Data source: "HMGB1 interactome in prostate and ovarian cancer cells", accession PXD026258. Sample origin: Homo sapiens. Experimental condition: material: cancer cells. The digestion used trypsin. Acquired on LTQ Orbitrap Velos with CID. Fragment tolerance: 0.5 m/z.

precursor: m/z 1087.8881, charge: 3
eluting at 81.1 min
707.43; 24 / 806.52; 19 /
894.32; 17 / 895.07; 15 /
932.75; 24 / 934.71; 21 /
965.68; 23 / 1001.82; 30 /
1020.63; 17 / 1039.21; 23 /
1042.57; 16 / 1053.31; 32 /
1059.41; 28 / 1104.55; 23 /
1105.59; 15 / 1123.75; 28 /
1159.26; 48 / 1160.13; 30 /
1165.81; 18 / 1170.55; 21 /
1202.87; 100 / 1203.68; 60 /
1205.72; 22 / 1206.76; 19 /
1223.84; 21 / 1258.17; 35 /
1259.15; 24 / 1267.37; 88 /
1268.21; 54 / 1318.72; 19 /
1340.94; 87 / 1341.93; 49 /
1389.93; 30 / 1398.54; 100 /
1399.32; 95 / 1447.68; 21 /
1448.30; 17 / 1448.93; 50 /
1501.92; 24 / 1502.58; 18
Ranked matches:
1. FGYVDFESAEDLEKALELTGLKVFGNEIK	almost certain
Modifications: none
Bond coverage: 16 of 28
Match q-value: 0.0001
Taxon: Homo sapiens
Observed mass: 3260.642 Da
Annotation:
707.43: y6
806.52: y7
934.71: y8
1104.55: y10
1205.72: y11
1318.72: y12
1059.41: y19^2
1123.75: y20^2
1159.26: y21^2
1202.87: y22^2
1267.37: y23^2
1340.94: y24^2
894.32: y24^3
1398.54: y25^2
932.75: y25^3
965.68: y26^3
1502.58: b13
1501.92: b27^2
1001.82: y18^2 or b27^3
1039.21: y28^3 or b28^3
1447.68: y13 or y26^2
1105.59: y10 iso1
1206.76: y11 iso1